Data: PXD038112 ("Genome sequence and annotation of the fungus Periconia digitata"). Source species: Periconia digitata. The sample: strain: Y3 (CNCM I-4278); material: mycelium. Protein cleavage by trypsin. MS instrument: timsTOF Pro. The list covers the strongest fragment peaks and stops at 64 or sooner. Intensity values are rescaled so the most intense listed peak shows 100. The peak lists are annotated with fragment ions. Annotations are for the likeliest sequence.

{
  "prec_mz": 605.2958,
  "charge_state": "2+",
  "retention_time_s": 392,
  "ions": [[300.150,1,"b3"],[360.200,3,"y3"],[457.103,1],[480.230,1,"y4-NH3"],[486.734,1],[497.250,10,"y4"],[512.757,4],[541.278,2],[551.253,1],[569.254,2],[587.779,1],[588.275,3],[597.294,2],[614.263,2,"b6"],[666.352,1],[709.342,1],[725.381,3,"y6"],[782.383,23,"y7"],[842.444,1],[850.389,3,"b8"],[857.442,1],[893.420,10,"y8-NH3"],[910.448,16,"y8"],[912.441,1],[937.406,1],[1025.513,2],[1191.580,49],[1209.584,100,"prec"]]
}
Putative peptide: EGLQGEVHQGR (0.99)
Molecular formula: C49H80N18O18
Calculated monoisotopic mass: 1208.5898 Da
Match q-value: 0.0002
Protein: RRM domain-containing protein (PDIGIT_LOCUS9093, A0A9W4XL55)
Species: Periconia digitata